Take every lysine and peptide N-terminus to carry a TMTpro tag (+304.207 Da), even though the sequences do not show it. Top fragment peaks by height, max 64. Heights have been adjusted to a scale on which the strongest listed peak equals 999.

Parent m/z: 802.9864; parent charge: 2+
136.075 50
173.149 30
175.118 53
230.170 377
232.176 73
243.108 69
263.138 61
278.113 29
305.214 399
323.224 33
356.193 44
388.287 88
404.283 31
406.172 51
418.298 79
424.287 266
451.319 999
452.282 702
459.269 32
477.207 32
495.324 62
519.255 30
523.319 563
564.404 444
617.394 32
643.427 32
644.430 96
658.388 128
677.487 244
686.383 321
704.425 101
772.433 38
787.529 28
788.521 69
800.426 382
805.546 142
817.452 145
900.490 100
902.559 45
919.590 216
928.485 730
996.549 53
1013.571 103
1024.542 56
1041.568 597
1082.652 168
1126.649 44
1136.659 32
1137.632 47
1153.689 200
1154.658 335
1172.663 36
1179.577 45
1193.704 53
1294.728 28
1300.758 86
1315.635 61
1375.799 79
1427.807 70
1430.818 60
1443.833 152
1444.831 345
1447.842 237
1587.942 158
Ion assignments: immonium Y 136.075, NQ internal 243.108, YN internal 278.113, whole tag 305.214, NQL internal 356.193, YNQ internal 406.172, a1+ 424.287, y1+ 451.319, b1+ 452.282, AYNQ internal 477.207, a2+ 495.324, YNQL internal 519.255, b2+ 523.319, y2+ 564.404, a3+ 658.388, y3+ 677.487, b3+ 686.383, a4+ 772.433, y4-NH3+ 788.521, b4+ 800.426, y4+ 805.546, a5+ 900.490, y5-NH3+ 902.559, y5+ 919.590, b5+ 928.485, a6+ 1013.571, b6-NH3+ 1024.542, b6+ 1041.568, y6+ 1082.652, b7-NH3+ 1137.632, y7+ 1153.689, b7+ 1154.658
First choice: FAYNQLIK (prob. 99%)
Formula: C64[13C]14H123N13[15N]4O18
Calculated monoisotopic mass: 1603.9583 Da
Explained intensity: 73%
Backbone bonds with an ion: 7 of 7
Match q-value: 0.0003
Organism: Mus musculus

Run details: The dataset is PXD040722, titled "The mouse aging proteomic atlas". Species of origin: Mus musculus. Conditions of this sample: strain: C57BL/6J; genotype: wild type; mixed in run: ages 6, 15, 24 and 30 months. Proteins were proteolysed with trypsin. Source instrument: Orbitrap Fusion Lumos.